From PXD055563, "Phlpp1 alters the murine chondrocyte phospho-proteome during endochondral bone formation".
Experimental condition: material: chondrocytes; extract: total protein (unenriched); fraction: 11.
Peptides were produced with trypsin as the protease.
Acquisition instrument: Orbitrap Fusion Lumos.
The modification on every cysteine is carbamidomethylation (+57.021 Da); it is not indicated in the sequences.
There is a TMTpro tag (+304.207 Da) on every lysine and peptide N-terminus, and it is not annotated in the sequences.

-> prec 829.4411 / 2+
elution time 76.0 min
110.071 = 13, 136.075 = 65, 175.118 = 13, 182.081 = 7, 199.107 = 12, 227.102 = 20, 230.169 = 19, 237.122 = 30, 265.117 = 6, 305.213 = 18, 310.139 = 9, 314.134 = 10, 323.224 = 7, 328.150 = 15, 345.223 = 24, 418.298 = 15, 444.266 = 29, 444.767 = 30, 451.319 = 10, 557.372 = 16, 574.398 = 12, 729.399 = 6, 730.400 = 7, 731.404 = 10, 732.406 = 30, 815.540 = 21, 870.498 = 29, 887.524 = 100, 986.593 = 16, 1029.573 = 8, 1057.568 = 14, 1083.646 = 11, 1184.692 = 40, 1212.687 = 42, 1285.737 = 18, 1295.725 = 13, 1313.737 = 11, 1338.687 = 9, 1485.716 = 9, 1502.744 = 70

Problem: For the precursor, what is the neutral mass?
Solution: (m/z − 1.00728) × 2 = 1656.868 Da.

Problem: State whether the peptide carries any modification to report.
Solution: Modifications to report: none.

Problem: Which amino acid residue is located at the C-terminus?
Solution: Tyrosine (Y)

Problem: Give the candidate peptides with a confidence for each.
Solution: LRPTDVPETYY
Probability correct: 99%

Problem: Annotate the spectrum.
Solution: 182.081 y1 +Y; 418.298 b1 +L; 574.398 b2 +R; 887.524 b5 +PTD; 444.266 b5^2; 986.593 b6 +V; 1083.646 b7 +P; 1212.687 b8 +E; 1313.737 b9 +T; 557.372 b2-NH3; 870.498 b5-NH3; 1295.725 b9-H2O; 1184.692 a8; 1285.737 a9; 199.107 int(PT); 227.102 int(PE); 237.122 int(TY-CO); 265.117 int(TY); 310.139 int(PET-H2O); 314.134 int(PTD); 328.150 int(PET); 136.075 Y immonium; 305.213 cleaved tag; 444.767 b5^2 iso1

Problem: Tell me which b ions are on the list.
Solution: b1, b2, b5, b6, b7, b8 and b9.